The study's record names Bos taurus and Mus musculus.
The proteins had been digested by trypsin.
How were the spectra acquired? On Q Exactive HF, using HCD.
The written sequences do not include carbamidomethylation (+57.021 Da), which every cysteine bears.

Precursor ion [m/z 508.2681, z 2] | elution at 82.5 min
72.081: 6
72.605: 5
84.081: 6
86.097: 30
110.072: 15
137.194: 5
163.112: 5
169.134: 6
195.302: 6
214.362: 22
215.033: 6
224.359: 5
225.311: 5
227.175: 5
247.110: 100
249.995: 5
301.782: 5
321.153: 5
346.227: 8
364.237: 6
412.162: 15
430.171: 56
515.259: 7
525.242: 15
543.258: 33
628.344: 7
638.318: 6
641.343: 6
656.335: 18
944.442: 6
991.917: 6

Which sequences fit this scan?
EYHILLPM (0.98)

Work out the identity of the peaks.
86.097: imm L/I
110.072: imm H
227.175: internal-IL
247.110: y_2+
364.237: internal-HIL
412.162: b_3-H2O+
430.171: b_3+
515.259: a_4+
525.242: b_4-H2O+
543.258: b_4+
628.344: a_5+
638.318: b_5-H2O+
656.335: b_5+

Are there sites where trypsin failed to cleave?
Missed sites: 0.

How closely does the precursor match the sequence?
The deviation from the calculated m/z of 508.2677 is +0.8 ppm.

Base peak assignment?
Ion: y_2+. m/z: 247.110. Corresponds to the last 2 residues (PM), charge 1+.